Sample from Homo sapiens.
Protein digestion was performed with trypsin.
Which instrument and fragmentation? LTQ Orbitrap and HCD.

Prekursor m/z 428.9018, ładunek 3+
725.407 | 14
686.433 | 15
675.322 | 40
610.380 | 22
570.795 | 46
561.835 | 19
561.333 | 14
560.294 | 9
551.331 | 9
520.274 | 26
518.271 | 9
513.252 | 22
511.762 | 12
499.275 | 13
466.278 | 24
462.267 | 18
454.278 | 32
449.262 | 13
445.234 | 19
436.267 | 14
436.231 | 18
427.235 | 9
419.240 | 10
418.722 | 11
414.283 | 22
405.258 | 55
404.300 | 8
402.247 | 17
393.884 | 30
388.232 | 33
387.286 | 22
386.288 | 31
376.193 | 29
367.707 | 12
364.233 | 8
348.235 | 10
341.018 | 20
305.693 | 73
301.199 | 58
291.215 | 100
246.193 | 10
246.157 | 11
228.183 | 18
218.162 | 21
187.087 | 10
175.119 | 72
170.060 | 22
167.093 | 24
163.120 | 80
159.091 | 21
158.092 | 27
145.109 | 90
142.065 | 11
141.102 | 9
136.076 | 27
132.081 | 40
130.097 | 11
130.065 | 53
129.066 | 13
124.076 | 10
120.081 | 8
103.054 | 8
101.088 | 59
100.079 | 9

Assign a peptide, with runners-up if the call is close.
  [iTRAQ4plex]-TWQDYK[iTRAQ4plex]R, 99%

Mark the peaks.
imm. Y 136.076
intact tag 145.109
y1-17 158.092
imm. W 159.091
y1 175.119
a1 218.162
b1 246.157
y3^2+ 305.693
y5-17^2+ 418.722
y5^2+ 427.235
y6-17^2+ 511.762
y6^2+ 520.274
b3 560.294
y3 610.380
b4 675.322
y4 725.407

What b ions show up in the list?
b1, b3 and b4.